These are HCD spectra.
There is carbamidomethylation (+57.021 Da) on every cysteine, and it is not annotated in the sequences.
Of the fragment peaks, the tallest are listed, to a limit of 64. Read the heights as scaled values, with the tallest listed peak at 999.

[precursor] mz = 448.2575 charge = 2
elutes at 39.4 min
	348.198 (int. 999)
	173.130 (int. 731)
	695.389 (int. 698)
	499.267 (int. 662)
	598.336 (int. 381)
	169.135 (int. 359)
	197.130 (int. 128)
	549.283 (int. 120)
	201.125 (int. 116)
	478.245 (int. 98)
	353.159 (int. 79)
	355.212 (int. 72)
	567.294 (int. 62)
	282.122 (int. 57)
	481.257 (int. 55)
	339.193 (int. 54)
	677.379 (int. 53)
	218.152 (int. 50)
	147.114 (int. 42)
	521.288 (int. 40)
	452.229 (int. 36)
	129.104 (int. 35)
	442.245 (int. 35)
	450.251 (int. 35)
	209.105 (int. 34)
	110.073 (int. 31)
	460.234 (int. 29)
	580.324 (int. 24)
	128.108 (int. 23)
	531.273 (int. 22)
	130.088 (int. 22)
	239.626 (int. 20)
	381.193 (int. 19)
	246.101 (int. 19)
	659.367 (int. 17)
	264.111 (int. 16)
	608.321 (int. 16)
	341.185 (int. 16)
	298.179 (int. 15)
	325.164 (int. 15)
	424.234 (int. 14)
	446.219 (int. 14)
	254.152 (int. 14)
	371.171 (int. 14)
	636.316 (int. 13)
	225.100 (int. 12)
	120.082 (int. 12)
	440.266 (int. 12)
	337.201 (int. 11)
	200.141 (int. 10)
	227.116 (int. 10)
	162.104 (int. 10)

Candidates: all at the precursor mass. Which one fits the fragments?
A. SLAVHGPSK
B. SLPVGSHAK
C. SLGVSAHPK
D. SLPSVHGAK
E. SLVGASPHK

Option: B; peptide: SLPVGSHAK. Matched b and y fragment ions: 4 for A, 10 for B, 4 for C, 7 for D and 4 for E.

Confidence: confident, 99%
Peak identities:
110.073: H immonium
129.104: y1-H2O
130.088: y1-NH3
147.114: y1
169.135: int. PV-CO
173.130: a2
197.130: int. PV
200.141: y2-H2O
201.125: b2
209.105: int. HA
218.152: y2
225.100: int. SH
254.152: int. PVG
264.111: int. GSH-H2O
282.122: int. GSH
298.179: b3
337.201: y3-H2O
339.193: y7-H2O++
341.185: int. PVGS
348.198: y7++
353.159: int. GSHA
355.212: y3
381.193: int. VGSH
424.234: y4-H2O
442.245: y4
478.245: int. PVGSH
481.257: y5-H2O
499.267: y5
549.283: int. PVGSHA
580.324: y6-H2O
598.336: y6
677.379: y7-H2O
695.389: y7